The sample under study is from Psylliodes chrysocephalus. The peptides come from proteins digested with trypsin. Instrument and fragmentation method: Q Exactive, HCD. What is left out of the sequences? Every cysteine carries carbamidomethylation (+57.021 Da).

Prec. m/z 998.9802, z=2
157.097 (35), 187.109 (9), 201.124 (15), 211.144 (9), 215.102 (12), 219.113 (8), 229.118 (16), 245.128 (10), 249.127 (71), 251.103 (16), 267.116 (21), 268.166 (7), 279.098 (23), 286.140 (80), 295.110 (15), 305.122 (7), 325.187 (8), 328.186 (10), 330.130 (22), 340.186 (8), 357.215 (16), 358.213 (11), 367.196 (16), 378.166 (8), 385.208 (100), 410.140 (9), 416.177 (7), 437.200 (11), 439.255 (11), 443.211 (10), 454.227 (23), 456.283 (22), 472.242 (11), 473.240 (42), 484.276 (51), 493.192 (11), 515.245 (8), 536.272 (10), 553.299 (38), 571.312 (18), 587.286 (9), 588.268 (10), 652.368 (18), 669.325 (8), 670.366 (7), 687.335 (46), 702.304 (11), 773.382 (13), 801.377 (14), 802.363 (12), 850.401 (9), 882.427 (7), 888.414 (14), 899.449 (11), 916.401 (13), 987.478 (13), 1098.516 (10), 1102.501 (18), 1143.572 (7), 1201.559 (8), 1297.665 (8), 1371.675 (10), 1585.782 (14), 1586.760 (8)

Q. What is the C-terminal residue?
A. The residue is valine (V).

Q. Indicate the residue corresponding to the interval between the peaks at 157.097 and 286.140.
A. That is a gap of 129.043, so it matches glutamate (E) (residue mass 129.043).

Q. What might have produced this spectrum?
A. GVEVVSVNDPFLDVDYMV
Probability correct: 99%

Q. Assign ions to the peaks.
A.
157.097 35 b2
187.109 9 int. VS
201.124 15 int. VE-CO
211.144 9 unassigned
215.102 12 int. DV
219.113 8 unassigned
229.118 16 int. VE
245.128 10 int. PF
249.127 71 y2
251.103 16 int. DY-CO
267.116 21 int. YM-CO
268.166 7 unassigned
279.098 23 int. DY
286.140 80 b3
295.110 15 int. YM
305.122 7 unassigned
325.187 8 unassigned
328.186 10 int. VEV
330.130 22 int. DVD
340.186 8 unassigned
357.215 16 a4
358.213 11 int. PFL
367.196 16 b4-H2O
378.166 8 int. VDY
385.208 100 b4
410.140 9 int. DYM
416.177 7 int. SVND
437.200 11 unassigned
439.255 11 unassigned
443.211 10 int. LDVD
454.227 23 unassigned
456.283 22 a5
472.242 11 unassigned
473.240 42 int. DPFL
484.276 51 b5
493.192 11 int. DVDY
515.245 8 unassigned
536.272 10 unassigned
553.299 38 b6-H2O
571.312 18 b6
587.286 9 unassigned
588.268 10 unassigned
652.368 18 b7-H2O
669.325 8 unassigned
670.366 7 unassigned
687.335 46 int. PFLDVD
702.304 11 unassigned
773.382 13 unassigned
801.377 14 unassigned
802.363 12 unassigned
850.401 9 unassigned
882.427 7 b9-NH3
888.414 14 unassigned
899.449 11 b9
916.401 13 unassigned
987.478 13 unassigned
1098.516 10 y9
1102.501 18 unassigned
1143.572 7 b11
1201.559 8 unassigned
1297.665 8 unassigned
1371.675 10 b13
1585.782 14 b15
1586.760 8 unassigned

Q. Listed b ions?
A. b2, b3, b4, b5, b6, b9, b11, b13 and b15.